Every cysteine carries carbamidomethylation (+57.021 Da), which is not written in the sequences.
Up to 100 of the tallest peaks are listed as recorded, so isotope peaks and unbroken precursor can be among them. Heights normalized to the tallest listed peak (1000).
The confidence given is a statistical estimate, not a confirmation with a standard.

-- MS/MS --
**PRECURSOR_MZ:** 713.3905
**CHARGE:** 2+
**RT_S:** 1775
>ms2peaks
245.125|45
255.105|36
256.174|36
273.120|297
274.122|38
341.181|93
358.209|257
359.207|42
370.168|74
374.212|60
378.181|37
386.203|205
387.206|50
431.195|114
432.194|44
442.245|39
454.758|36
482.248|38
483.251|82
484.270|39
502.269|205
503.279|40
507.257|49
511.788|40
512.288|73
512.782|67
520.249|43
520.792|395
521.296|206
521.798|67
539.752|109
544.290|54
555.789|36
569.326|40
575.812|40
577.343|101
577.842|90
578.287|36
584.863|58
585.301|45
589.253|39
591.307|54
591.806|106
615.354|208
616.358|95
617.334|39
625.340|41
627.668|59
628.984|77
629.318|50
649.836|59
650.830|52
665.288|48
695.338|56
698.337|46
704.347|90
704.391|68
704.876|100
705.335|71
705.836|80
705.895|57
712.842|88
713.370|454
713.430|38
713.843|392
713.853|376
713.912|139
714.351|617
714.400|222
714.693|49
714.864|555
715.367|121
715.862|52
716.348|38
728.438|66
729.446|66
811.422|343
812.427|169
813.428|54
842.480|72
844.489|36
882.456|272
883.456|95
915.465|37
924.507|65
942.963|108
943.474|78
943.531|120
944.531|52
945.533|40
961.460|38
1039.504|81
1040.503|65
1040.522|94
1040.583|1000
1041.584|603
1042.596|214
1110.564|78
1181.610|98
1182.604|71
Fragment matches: 374.212 [y3+]; 502.269 [y4+]; 615.354 [y5+]; 728.438 [y6+]; 842.480 [y7+]; 943.531 [y8+]; 1040.583 [y9+]; 520.792 [y9++]; 577.343 [y10++]; 273.120 [b3+]; 386.203 [b4+]; 483.251 [b5+]; 698.337 [b7+]; 811.422 [b8+]; 924.507 [b9+]; 511.788 [y9-H2O++]; 512.288 [y9-NH3++]; 625.340 [y11-H2O++]; 255.105 [b3-H2O+]; 245.125 [a3+]; 358.209 [a4+]; 704.391 [prec-H2O++]; 704.876 [prec-NH3++]; 274.122 [b3+ isotope]; 387.206 [b4+ isotope]; 521.296 [y9++ isotope]; 521.798 [y9++ 2nd isotope]; 577.842 [y10++ isotope]; 616.358 [y5+ isotope]; 812.427 [b8+ isotope]; 813.428 [b8+ 2nd isotope]; 944.531 [y8+ isotope]; 945.533 [y8+ 2nd isotope]; 1041.584 [y9+ isotope]; 1042.596 [y9+ 2nd isotope]
Candidate: SANLPTNLIQAQR (prob. 0.99)
Modifications: none | Monoisotopic mass: 1424.7736 Da | Matched intensity: 46% | Bond coverage: 8 of 12 | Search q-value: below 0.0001 | From protein: 6-phosphogluconate dehydrogenase, decarboxylating (NU08_1820, A0A444VZS4) | Precursor neutral mass: 1424.766 Da
Looks chimeric with: MIADIAPAHISMR, 2+, precursor 713.37. Ions: 431.195 [b4+]; 882.456 [y8+]; 1110.564 [y10+]; 1181.610 [y11+]

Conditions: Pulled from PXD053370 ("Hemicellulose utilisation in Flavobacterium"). Origin (species): Flavobacterium sp. F52. Experimental condition: strain: DSM2064 (UW101); material: whole cells; medium: minimal A medium with glucose. Digestion enzyme: trypsin. The spectra were recorded on Orbitrap Fusion.